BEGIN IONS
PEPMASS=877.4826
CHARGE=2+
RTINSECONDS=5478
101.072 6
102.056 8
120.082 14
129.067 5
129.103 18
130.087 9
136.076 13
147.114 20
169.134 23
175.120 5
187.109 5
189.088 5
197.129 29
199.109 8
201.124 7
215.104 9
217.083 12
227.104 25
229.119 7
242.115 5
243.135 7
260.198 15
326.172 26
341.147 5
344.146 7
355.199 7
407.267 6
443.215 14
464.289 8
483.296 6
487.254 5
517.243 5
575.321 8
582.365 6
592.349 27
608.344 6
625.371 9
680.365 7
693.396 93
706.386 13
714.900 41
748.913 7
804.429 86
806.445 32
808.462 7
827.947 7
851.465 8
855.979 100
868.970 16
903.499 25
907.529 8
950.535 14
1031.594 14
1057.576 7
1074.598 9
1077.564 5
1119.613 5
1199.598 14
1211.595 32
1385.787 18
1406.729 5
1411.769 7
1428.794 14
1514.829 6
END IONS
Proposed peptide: (+43.01)-VPEPGSIKVPDQGFIK (prob. 80%); or VPEPGSIK(+43.01)VPDQGFIK (prob. 15%)
Source protein: Small proline-rich protein 3 (SPRR3, Q9UBC9)
Neutral mass: 1752.951 Da
Ion assignments, assuming the first: 101.072 immonium Q | 102.056 immonium E | 120.082 immonium F | 129.103 y1-H2O | 130.087 y1-NH3 | 147.114 y1 | 169.134 internal-VP-CO | 197.129 internal-VP | 199.109 internal-PE-CO | 201.124 internal-SI | 227.104 internal-PE | 242.115 internal-PGS | 260.198 y2 | 341.147 internal-PDQ | 355.199 internal-PGSI | 407.267 y3 | 464.289 y4 | 483.296 internal-PGSIK | 575.321 y5-NH3 | 582.365 internal-PGSIKV | 592.349 y5 | 693.396 y13++ | 748.913 y14-H2O++ | 804.429 y7 | 806.445 y15++ | 851.465 b8 | 868.970 precursor-NH3++ | 903.499 y8 | 950.535 b9 | 1031.594 y9 | 1385.787 y13 | 1514.829 y14

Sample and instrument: Material from Homo sapiens was analysed. Conditions of this sample: material: saliva; clinical group: healthy. enzyme=trypsin. Fragmentation by HCD.